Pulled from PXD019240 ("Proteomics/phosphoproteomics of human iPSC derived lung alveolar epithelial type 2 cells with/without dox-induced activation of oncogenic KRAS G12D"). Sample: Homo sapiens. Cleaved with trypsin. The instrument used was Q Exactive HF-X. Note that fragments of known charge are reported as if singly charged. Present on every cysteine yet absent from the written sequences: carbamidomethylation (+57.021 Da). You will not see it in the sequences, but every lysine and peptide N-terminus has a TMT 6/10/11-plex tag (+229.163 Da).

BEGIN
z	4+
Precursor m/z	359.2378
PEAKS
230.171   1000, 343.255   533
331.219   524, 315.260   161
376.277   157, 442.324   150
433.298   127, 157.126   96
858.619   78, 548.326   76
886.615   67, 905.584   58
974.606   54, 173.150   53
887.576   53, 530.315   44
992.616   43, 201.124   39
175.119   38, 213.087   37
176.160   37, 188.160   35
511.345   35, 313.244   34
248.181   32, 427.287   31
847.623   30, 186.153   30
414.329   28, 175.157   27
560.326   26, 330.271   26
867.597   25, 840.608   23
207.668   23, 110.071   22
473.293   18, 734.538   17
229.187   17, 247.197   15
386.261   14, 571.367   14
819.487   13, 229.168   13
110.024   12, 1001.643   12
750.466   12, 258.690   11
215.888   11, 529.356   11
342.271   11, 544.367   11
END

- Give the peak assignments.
  376.277: y1 +K, 433.298: y2 +G, 548.326: y3 +D, 905.584: y4 +K, 992.616: y5 +S, 343.255: b1 +L, 442.324: b2 +V, 529.356: b3 +S, 886.615: b4 +K, 1001.643: b5 +D, 530.315: y3-H2O, 887.576: y4-H2O, 974.606: y5-H2O, 511.345: b3-H2O, 315.260: a1, 414.329: a2, 858.619: a4, 544.367: internal VSK, 560.326: internal SKD, 230.171: whole tag

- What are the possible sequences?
  LVSKDGK, 0.99

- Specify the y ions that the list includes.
  y1, y2, y3, y4 and y5.